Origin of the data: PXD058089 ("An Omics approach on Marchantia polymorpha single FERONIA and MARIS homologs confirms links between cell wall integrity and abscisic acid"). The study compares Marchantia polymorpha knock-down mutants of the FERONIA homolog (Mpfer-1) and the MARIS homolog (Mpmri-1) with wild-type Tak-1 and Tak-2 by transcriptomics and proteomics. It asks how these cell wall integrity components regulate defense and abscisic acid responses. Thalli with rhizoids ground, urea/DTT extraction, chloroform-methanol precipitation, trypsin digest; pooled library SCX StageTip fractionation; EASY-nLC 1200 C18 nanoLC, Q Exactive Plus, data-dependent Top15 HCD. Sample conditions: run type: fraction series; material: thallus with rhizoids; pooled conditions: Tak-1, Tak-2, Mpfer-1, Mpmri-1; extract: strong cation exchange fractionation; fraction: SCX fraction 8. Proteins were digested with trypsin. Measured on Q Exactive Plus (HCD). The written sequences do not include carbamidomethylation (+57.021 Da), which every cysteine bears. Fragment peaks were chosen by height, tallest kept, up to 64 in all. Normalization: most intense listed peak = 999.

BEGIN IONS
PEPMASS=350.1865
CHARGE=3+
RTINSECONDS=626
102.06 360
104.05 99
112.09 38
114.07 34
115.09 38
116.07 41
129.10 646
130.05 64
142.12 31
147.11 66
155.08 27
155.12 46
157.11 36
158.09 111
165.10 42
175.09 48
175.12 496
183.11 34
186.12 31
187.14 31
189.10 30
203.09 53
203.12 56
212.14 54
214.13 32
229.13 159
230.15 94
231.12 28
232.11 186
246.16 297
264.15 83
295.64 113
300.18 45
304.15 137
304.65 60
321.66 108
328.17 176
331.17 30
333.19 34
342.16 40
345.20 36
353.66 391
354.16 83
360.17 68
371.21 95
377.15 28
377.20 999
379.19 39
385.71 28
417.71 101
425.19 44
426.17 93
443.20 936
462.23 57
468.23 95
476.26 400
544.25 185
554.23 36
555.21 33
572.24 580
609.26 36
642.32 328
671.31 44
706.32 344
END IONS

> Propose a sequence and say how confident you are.
LTKPM[Oxidation]ESAR
Confidence: very strong, 99%
Alternative assignments: none close

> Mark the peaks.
[(175.12, "y1"), (246.16, "y2"), (333.19, "y3"), (462.23, "y4"), (609.26, "y5"), (706.32, "y6"), (353.66, "y6^2+"), (417.71, "y7^2+"), (468.23, "y8^2+"), (157.11, "y1-H2O"), (158.09, "y1-NH3"), (229.13, "y2-NH3"), (642.32, "y6-CH4SO"), (321.66, "y6-CH4SO^2+"), (385.71, "y7-CH4SO^2+"), (187.14, "a2"), (102.06, "imm(E)"), (104.05, "imm(M)"), (112.09, "imm(R-NH3)")]
Likely also present: RGNDEVMAR [z=3] - b2 214.13, b3 328.17, y3 377.20, b4 443.20, y4 476.26, b5 572.24, b6 671.31